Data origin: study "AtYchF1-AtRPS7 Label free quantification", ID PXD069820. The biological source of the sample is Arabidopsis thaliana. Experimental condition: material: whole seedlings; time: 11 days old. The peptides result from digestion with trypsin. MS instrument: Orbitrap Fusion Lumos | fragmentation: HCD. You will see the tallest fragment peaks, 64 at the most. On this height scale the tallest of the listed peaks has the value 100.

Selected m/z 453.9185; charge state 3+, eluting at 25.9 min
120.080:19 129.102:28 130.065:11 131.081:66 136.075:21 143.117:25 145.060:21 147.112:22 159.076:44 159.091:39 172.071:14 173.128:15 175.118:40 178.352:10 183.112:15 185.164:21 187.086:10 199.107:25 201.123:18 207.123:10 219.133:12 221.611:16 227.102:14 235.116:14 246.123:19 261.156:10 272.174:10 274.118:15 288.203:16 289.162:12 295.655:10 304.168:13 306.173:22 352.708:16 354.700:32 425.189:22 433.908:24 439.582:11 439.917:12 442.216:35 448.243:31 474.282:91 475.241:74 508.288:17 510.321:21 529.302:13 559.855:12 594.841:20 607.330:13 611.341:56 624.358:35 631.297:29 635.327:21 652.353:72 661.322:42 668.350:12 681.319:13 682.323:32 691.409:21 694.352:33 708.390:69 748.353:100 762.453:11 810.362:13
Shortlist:
  (carb)-QNRPIPHWIR, probability 85%
Modifications: carbamylation on the N-terminus
Chemical formula: C61H94N22O14
Monoisotopic mass: 1358.7320 Da
Mass error: +1.2 ppm
Cleavages seen: 7 of 9
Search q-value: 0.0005
Observed mass: 1358.734 Da
Peak assignments: 159.091: W immonium | 172.071: b1 | 175.118: y1 | 221.611: b3++ | 288.203: y2 | 306.173: y4++ | 354.700: y5++ | 425.189: b3-NH3 | 442.216: b3 | 448.243: prec-NH3+++ | 474.282: y3 | 529.302: y8-NH3++ | 594.841: y9++ | 611.341: y4 | 624.358: a5 | 635.327: b5-NH3 | 652.353: b5 | 708.390: y5